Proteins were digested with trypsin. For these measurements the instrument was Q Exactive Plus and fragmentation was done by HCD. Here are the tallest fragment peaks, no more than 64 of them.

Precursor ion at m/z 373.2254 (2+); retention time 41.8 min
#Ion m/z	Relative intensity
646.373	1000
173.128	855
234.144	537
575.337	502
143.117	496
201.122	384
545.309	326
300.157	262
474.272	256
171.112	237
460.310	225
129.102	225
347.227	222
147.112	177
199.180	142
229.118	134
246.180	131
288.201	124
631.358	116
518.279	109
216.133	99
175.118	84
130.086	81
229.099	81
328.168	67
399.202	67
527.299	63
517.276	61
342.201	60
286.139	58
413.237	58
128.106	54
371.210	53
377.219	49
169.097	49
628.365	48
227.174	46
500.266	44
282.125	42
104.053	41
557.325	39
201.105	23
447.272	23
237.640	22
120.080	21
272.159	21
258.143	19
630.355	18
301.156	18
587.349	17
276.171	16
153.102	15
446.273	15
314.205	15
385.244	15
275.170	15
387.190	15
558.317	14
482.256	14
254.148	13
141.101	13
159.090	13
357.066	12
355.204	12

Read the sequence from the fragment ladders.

The precursor m/z of 373.2254 at charge 2+ translates to a neutral mass of 744.436 Da.

y series, C-terminal end first, starting from the mass of water plus a proton (19.018):
y1 147.112: +128.094 = K
y2 234.144: +87.032 = S
y3 347.227: +113.083 = L/I
y4 460.310: +113.083 = L/I
y5 575.337: +115.027 = D
y6 646.373: +71.036 = A
From the last y ion to the whole peptide (MH+): 99.07 = V

The b-ion series, read from the N-terminus, with a start of 1.007 (one proton):
b2 171.112: +170.105 = a mass that would fit A + V, or G + L/I
b3 286.139: +115.027 = D

The sequence assigned to this spectrum is VADLLSK, and its computed mass is 744.438 Da. The ladders do not distinguish L from I.

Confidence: very strong
Fragment assignments: y1-H2O at 129.10, y1-NH3 at 130.09, a2 at 143.12, y1 at 147.11, b2-H2O at 153.10, b2 at 171.11, LS-CO internal at 173.13, LL-CO internal at 199.18, LS internal at 201.12, y2-H2O at 216.13, LL internal at 227.17, DL internal at 229.12, y2 at 234.14, a3 at 258.14, b3 at 286.14, LLS internal at 314.21, DLL internal at 342.20, y3 at 347.23, ADLL internal at 413.24, y4 at 460.31, y5-H2O at 557.33, y5 at 575.34, y6-H2O at 628.37, y6 at 646.37